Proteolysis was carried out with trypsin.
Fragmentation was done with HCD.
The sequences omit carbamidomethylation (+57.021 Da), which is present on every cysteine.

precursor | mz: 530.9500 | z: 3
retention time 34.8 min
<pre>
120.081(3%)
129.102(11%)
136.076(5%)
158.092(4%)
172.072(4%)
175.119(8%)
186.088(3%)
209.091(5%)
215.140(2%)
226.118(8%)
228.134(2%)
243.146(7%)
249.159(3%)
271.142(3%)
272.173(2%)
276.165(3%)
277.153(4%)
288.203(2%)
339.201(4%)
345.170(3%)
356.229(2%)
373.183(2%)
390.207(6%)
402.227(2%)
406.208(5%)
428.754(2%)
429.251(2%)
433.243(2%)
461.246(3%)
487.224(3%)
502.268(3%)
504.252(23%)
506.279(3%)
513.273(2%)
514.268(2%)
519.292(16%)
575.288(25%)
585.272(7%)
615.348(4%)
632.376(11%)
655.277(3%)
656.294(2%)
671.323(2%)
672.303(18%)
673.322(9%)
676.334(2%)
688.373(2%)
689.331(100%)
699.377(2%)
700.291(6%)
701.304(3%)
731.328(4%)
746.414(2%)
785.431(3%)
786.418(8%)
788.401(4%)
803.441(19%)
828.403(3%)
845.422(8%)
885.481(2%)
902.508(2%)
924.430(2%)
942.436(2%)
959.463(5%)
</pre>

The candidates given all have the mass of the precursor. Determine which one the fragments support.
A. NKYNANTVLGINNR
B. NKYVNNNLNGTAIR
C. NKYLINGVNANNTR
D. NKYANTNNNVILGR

(C)

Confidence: 99%
Peak annotations: 175.119 y1+, 276.165 y2+, 390.207 y3+, 504.252 y4+, 575.288 y5+, 689.331 y6+, 345.170 y6++, 788.401 y7+, 845.422 y8+, 959.463 y9+, 243.146 b2+, 406.208 b3+, 519.292 b4+, 632.376 b5+, 746.414 b6+, 803.441 b7+, 402.227 b7++, 902.508 b8+, 158.092 y1-NH3+, 373.183 y3-NH3+, 487.224 y4-NH3+, 671.323 y6-H2O+, 672.303 y6-NH3+, 828.403 y8-NH3+, 942.436 y9-NH3+, 226.118 b2-NH3+, 502.268 b4-NH3+, 615.348 b5-NH3+, 785.431 b7-H2O+, 786.418 b7-NH3+, 885.481 b8-NH3+, 172.072 int. NG, 186.088 int. NA, 228.134 int. IN, 249.159 int. YL-CO, 271.142 int. NGV, 277.153 int. YL, 136.076 immonium Y